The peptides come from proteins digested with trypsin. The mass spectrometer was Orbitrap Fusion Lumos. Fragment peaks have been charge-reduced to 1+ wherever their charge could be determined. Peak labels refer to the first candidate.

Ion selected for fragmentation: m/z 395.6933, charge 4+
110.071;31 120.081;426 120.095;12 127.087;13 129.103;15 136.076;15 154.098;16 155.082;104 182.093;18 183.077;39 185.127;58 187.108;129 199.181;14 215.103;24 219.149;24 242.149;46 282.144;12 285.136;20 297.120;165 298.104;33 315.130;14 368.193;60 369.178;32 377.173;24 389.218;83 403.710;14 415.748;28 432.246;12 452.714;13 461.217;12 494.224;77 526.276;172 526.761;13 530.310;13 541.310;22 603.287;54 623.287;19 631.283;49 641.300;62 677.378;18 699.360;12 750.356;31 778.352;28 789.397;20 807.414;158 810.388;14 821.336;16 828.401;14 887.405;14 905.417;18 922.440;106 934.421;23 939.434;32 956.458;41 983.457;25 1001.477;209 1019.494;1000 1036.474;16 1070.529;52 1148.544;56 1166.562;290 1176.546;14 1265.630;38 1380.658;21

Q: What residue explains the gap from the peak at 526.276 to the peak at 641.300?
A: The separation is 115.024, consistent with aspartate (D) at residue mass 115.027.

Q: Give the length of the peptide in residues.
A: 13 residues.

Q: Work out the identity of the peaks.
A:
1019.494 → y8
120.081 → imm. F
1166.562 → y9
1001.477 → y8-18
526.276 → y4
297.120 → b3-18
807.414 → y6
187.108 → int DV-28
922.440 → y7
389.218 → y3
494.224 → int PDR(+10)D
641.300 → y5
185.127 → y1
1148.544 → y9-18
631.283 → int PDR(+10)DH
242.149 → y2
183.077 → b2-17
1265.630 → y10
298.104 → b3-17
110.071 → imm. H
778.352 → int PDR(+10)DHF
215.103 → int DV
1380.658 → y11
789.397 → y6-18
285.136 → int HF
623.287 → y5-18
182.093 → b2-18
905.417 → y7-17
1036.474 → b9-18
315.130 → b3
452.714 → y7-18^2+
282.144 → int DR(+10)

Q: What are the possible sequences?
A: QADVFPDR(+10)DHFGR(+10) - 99%

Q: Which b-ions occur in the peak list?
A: b3.